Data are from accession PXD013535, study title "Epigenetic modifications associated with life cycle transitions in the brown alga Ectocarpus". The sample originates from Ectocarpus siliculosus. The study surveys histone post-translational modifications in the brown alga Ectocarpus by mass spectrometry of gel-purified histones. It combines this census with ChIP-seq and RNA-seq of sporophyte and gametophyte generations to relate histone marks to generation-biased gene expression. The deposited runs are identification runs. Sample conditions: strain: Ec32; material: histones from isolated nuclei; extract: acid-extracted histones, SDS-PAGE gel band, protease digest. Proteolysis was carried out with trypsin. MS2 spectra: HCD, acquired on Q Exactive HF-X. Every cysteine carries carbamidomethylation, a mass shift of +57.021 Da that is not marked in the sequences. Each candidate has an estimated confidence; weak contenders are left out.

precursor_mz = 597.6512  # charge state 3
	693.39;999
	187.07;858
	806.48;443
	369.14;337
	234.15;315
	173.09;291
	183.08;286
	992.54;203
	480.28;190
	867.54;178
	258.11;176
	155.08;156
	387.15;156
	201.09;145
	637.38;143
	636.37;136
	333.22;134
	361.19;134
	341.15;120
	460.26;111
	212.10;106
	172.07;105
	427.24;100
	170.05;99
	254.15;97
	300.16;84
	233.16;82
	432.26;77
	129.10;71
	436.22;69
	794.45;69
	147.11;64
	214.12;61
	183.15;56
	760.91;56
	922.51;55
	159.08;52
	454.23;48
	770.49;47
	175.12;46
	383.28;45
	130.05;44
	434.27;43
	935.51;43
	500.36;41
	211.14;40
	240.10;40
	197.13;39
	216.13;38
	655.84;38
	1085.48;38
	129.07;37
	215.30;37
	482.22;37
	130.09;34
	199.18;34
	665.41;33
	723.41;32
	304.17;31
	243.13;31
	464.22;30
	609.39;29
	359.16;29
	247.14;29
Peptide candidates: not identified
Observed mass: 1789.932 Da